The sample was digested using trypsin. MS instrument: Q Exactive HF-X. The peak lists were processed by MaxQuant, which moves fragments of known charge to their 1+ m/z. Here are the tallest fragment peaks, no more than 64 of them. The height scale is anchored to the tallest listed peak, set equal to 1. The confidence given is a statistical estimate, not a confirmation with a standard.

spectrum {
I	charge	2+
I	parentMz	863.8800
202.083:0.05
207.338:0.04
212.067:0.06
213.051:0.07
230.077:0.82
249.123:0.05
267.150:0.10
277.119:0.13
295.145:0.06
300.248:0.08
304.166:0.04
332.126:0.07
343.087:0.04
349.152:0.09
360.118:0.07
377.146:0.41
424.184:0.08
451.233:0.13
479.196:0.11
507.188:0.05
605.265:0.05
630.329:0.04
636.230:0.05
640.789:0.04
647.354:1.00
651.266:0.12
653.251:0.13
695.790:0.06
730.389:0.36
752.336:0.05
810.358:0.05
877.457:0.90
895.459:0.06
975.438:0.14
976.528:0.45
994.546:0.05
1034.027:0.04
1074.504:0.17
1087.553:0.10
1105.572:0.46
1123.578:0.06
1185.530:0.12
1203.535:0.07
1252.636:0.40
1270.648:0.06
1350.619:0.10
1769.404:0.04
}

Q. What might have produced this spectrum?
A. DNFFEVFT[Phospho]PVFER
Match probability: 99%
Alternative assignments: none

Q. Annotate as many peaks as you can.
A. 202.083 a2, 212.067 b2-H2O, 213.051 b2-NH3, 230.077 b2, 249.123 int(FE-CO), 267.150 int(FF-CO), 277.119 int(FE), 295.145 int(FF), 304.166 y2, 349.152 a3, 360.118 b3-NH3, 377.146 b3, 451.233 y3, 507.188 b4-NH3, 630.329 y5-NH3, 636.230 b5-NH3, 647.354 y5, 653.251 b5, 730.389 y6-H3PO4, 752.336 b6, 810.358 y6-H2O, 877.457 y7-H3PO4, 975.438 y7, 976.528 y8-H3PO4, 1074.504 y8, 1105.572 y9-H3PO4, 1185.530 y9-H2O, 1203.535 y9, 1252.636 y10-H3PO4, 1350.619 y10